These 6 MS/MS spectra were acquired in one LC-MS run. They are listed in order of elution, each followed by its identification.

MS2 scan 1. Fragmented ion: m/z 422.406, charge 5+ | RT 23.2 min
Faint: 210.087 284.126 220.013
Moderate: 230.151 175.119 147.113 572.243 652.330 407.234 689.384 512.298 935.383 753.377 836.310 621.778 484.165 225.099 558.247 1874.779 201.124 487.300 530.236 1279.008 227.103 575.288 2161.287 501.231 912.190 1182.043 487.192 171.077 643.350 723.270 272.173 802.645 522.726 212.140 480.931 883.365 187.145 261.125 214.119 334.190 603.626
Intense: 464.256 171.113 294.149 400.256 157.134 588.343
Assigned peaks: 147.11 (y1 +K), 294.15 (y2 +M(+15.99)), 407.23 (y3 +L), 464.26 (y4 +G), 652.33 (y6 +ST), 753.38 (y7 +T), 171.11 (b2 +VA), 621.78 (b11²⁺), 230.15 (y2-CH4SO), 400.26 (y4-CH4SO), 689.38 (y7-CH4SO), 484.17 (int. C(+57.02)HAD)
What it could be: {"VAVNTHC(+57.02)HADHITSTGLM(+15.99)K": 0.90}
Elemental formula: C87H142N28O29S2 | Measured neutral mass: 2106.994 Da

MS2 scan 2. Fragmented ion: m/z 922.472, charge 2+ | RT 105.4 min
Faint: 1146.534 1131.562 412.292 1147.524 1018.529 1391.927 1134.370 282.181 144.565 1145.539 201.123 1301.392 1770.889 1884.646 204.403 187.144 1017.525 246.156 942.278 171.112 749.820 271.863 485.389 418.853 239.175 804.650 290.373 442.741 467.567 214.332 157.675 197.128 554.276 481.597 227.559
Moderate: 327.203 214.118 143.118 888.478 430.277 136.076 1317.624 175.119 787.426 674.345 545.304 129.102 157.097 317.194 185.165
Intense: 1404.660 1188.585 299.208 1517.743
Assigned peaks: 175.12 (y1 +R), 246.16 (y2 +A), 317.19 (y3 +A), 430.28 (y4 +I), 545.30 (y5 +D), 674.35 (y6 +E), 787.43 (y7 +I), 888.48 (y8 +T), 1017.53 (y9 +E), 1131.56 (y10 +N), 1188.59 (y11 +G), 1317.62 (y12 +E), 1404.66 (y13 +S), 1517.74 (y14 +I), 157.10 (b2 +GV), 214.12 (b3 +G), 327.20 (b4 +I), 129.10 (a2), 299.21 (a4), 143.12 (int. GI-CO), 171.11 (int. GI), 201.12 (int. IS), 1018.53 (y9 M+1)
What it could be: {"GVGIISEGNETIEDIAAR": 0.99}
Elemental formula: C77H130N22O30 | Measured neutral mass: 1842.929 Da

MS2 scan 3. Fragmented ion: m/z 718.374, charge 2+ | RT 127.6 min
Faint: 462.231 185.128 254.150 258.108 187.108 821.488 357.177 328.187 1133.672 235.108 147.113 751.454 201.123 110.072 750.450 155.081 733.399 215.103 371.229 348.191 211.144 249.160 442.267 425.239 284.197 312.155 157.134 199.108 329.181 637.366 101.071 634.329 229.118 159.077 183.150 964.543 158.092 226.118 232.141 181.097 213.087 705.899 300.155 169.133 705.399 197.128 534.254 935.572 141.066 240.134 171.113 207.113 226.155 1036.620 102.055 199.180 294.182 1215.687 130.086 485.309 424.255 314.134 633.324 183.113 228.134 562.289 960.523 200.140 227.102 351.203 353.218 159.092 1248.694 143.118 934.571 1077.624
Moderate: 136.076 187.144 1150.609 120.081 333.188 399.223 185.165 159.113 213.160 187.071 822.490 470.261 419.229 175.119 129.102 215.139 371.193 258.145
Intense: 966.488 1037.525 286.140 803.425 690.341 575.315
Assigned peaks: 175.12 (y1 +R), 232.14 (y2 +G), 333.19 (y3 +T), 462.23 (y4 +E), 575.32 (y5 +L), 690.34 (y6 +D), 803.43 (y7 +L), 966.49 (y8 +Y), 1037.53 (y9 +A), 1150.61 (y10 +L), 187.07 (b2 +AD), 286.14 (b3 +V), 399.22 (b4 +L), 470.26 (b5 +A), 633.32 (b6 +Y), 158.09 (y1-NH3), 159.08 (a2), 258.15 (a3), 371.23 (a4), 442.27 (a5), 157.13 (int. LA-CO), 185.13 (int. LA), 185.17 (int. VL-CO), 187.11 (int. DV-CO), 201.12 (int. LD-CO), 207.11 (int. AY-CO), 213.16 (int. VL), 215.10 (int. DV), 229.12 (int. LD), 235.11 (int. AY), 284.20 (int. VLA), 328.19 (int. DVL), 348.19 (int. LAY), 102.06 (immonium E), 136.08 (immonium Y)
What it could be: {"ADVLAYLDLETGR": 0.99}
Elemental formula: C63H102N16O22 | Measured neutral mass: 1434.733 Da

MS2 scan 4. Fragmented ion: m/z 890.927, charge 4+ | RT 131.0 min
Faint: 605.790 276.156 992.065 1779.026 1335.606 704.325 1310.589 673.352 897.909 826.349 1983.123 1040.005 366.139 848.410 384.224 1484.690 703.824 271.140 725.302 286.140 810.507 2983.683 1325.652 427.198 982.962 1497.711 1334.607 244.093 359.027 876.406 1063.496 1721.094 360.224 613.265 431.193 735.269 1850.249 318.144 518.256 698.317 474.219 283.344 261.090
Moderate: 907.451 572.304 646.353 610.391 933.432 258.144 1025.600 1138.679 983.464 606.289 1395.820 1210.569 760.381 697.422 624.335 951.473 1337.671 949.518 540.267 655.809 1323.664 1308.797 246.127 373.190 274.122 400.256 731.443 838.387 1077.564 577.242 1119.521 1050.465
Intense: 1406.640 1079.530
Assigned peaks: 276.16 (y2 +EK), 646.35 (y5 +VRD), 876.41 (y7 +DD), 1050.47 (y9 +SS), 1406.64 (y13), 703.82 (y13²⁺), 897.91 (y16²⁺ +MEK), 933.43 (y17²⁺ +A), 982.96 (y18²⁺ +V), 1119.52 (y20²⁺ +C(+57.02)L), 725.30 (b6), 838.39 (b7 +L), 951.47 (b8 +L), 1079.53 (b9 +Q), 540.27 (b9²⁺), 1210.57 (b10 +M), 605.79 (b10²⁺), 1323.66 (b11 +L), 258.14 (y2-H2O), 318.14 (a3), 373.19 (int. LQM), 384.22 (int. KPAS), 431.19 (int. VAME), 704.33 (y13²⁺ M+1)
What it could be: {"DVMQNHLLQMLC(+57.02)LVAMEKPASTSSDDVRDEK": 0.90}
Elemental formula: C147H246N42O52S4 | Measured neutral mass: 3559.679 Da

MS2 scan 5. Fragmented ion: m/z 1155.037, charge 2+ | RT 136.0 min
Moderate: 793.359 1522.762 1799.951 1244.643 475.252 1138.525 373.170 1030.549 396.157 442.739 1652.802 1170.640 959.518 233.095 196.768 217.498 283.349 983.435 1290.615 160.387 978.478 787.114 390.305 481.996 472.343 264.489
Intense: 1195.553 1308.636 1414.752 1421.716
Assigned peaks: 793.36 (y7), 1138.53 (y10 +TLM), 1195.55 (y11 +G), 1308.64 (y12 +L), 1421.72 (y13 +L), 1522.76 (y14 +T), 1290.62 (y12-H2O), 983.44 (b9-H2O)
What it could be: {"GDVEEQETLLGTLMSEEETAK": 0.90}
Elemental formula: C95H157N23O41S | Measured neutral mass: 2308.059 Da

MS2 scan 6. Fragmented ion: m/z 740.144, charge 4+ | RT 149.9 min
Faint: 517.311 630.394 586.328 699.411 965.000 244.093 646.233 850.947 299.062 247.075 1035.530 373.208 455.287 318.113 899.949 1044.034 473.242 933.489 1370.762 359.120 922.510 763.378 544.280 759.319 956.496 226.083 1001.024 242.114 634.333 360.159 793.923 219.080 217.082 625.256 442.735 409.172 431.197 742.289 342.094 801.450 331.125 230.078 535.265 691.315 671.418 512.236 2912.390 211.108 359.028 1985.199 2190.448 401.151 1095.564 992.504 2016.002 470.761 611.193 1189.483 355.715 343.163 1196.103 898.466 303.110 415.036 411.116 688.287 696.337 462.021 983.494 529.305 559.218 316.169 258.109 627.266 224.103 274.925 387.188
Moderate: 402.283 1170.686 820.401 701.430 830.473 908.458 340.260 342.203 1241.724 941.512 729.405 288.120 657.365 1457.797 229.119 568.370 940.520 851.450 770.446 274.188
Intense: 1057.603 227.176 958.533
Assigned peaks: 274.19 (y2 +VR), 402.28 (y3 +K), 517.31 (y4 +D), 630.39 (y5 +L), 701.43 (y6 +A), 830.47 (y7 +E), 1057.60 (y9 +VQ), 529.31 (y9²⁺), 1170.69 (y10 +I), 1241.72 (y11 +A), 1370.76 (y12 +E), 1457.80 (y13 +S), 729.41 (y13²⁺), 793.92 (y14²⁺ +E), 850.95 (y15²⁺ +N), 908.46 (y16²⁺ +D), 965.00 (y17²⁺ +L), 1044.03 (y19²⁺ +SA), 227.18 (b2 +IL), 340.26 (b3 +L), 568.37 (b5 +LD), 699.41 (b6 +M), 770.45 (b7 +A), 958.53 (b9 +TS), 941.51 (y8-NH3), 470.76 (y8-H2O²⁺), 899.95 (y16-NH3²⁺), 956.50 (y17-NH3²⁺), 1035.53 (y19-NH3²⁺), 940.52 (b9-H2O), 671.42 (a6), 217.08 (int. ES), 219.08 (int. DM-CO), 226.08 (int. NE-H2O), 229.12 (int. LD), 230.08 (int. DN), 244.09 (int. NE), 247.08 (int. DM), 258.11 (int. QE), 288.12 (int. SEA), 318.11 (int. DMA), 331.13 (int. NES), 342.20 (int. LLD), 343.16 (int. LDN), 359.12 (int. DNE), 360.16 (int. LDM), 373.21 (int. TSAL), 387.19 (int. SALD), 431.20 (int. LDMA), 455.29 (int. LLLD), 473.24 (int. LLDM), 851.45 (y15²⁺ M+1)
What it could be: {"ILLLDMATSALDNESEAIVQEALDKVR": 0.99}
Elemental formula: C127H217N33O45S | Measured neutral mass: 2956.547 Da

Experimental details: The origin of the sample is Dicentrarchus labrax. The sample: material: liver; time: 85 days of feeding. enzyme=trypsin. Instrument = Q Exactive.